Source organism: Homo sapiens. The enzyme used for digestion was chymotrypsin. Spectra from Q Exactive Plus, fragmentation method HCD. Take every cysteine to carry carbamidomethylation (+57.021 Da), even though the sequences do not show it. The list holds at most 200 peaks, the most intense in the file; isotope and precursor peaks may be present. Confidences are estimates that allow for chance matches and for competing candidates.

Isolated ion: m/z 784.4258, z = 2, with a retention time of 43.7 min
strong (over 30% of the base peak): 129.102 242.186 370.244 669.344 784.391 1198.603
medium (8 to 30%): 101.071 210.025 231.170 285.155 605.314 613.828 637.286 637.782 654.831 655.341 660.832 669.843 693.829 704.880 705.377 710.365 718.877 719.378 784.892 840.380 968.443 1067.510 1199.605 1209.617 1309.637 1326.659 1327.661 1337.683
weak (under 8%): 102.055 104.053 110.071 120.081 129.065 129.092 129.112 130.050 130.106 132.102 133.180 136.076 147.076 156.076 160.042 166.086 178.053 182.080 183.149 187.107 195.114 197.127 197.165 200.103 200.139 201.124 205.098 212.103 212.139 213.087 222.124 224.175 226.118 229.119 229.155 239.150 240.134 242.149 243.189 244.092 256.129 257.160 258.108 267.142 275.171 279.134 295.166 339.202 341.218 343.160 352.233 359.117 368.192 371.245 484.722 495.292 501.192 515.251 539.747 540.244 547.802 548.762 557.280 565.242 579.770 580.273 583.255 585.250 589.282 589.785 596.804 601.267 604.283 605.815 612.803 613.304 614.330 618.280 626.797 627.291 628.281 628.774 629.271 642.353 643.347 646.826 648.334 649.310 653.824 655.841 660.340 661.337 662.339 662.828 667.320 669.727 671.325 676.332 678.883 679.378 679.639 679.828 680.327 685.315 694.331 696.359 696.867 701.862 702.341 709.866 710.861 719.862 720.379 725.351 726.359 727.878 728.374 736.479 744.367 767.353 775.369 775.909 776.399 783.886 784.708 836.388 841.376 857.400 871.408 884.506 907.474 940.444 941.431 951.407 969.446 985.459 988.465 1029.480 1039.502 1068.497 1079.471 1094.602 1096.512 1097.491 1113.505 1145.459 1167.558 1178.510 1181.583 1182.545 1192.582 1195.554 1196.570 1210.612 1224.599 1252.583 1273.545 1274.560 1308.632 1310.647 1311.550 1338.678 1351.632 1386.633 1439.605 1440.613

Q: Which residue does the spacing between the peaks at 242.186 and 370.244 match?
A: Between the peaks lies a gap of 128.058, matching glutamine (Q), for which the residue mass is 128.059.

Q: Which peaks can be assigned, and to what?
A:
- 101.071: imm(Q)
- 102.055: imm(E)
- 129.112: imm(R)
- 132.102: y1
- 224.175: b2-H2O
- 226.118: int QP
- 231.170: y2
- 242.186: b2
- 243.189: b2 M+1
- 244.092: int EN
- 257.160: int KQ
- 339.202: int QPI
- 341.218: y3-H2O
- 343.160: int DQV
- 352.233: b3-H2O
- 359.117: int END
- 370.244: b3
- 371.245: b3 M+1
- 547.802: b9++
- 589.282: y5
- 596.804: b10-NH3++
- 605.314: b10++
- 605.815: b10++ M+1
- 654.831: y11-H2O++
- 660.340: b11-H2O++
- 660.832: b11-NH3++
- 661.337: b11-NH3++ M+1
- 669.344: b11++
- 669.843: b11++ M+1
- 685.315: y6-H2O
- 709.866: b12-H2O++
- 710.365: b12-NH3++
- 710.861: b12-NH3++ M+1
- 718.877: b12++
- 719.378: b12++ M+1
- 727.878: y12++
- 728.374: y12++ M+1
- 736.479: b6
- 775.909: precursor-NH3++
- 988.465: y8
- 1094.602: b9
- 1181.583: y10-NH3
- 1198.603: y10
- 1199.605: y10 M+1
- 1209.617: b10
- 1210.612: b10 M+1
- 1309.637: y11-NH3
- 1310.647: y11-NH3 M+1
- 1326.659: y11
- 1327.661: y11 M+1
- 1337.683: b11
- 1338.678: b11 M+1

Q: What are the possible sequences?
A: IKQPIRENDDQVL [0.99]